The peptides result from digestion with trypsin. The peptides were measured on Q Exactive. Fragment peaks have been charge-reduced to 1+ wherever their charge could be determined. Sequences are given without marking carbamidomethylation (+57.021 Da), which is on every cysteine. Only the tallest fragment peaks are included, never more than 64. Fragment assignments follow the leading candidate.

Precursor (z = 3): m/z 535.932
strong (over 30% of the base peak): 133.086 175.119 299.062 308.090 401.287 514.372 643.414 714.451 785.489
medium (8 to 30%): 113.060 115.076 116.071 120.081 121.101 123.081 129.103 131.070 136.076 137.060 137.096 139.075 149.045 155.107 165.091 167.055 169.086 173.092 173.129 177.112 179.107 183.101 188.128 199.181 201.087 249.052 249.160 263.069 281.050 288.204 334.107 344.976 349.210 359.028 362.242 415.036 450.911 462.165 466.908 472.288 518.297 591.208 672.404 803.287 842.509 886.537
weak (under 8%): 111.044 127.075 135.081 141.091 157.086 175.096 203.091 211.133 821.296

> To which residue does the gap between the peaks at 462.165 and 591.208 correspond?
That is a gap of 129.043, so it matches glutamate (E) (residue mass 129.043).

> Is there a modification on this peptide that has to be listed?
Yes, this peptide carries oxidation on M1.

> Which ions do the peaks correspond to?
y1: 175.12
y2: 288.20
y3: 401.29
y4: 514.37
y5: 643.41
y6: 714.45
y7: 785.49
y8: 886.54
b2: 263.07
b3: 334.11
b4: 462.17
b5: 591.21
b7: 821.30
b7-H2O: 803.29

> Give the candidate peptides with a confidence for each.
M(+15.99)DAQEETAAEILLR
Certainty: very strong, 99%
Could also be: nothing close

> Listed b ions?
b2, b3, b4, b5 and b7.

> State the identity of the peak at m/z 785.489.
m/z: 785.489 | Ion: y7 | Description: the last 7 residues (AAEILLR), charge 1+

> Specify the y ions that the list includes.
y1, y2, y3, y4, y5, y6, y7 and y8.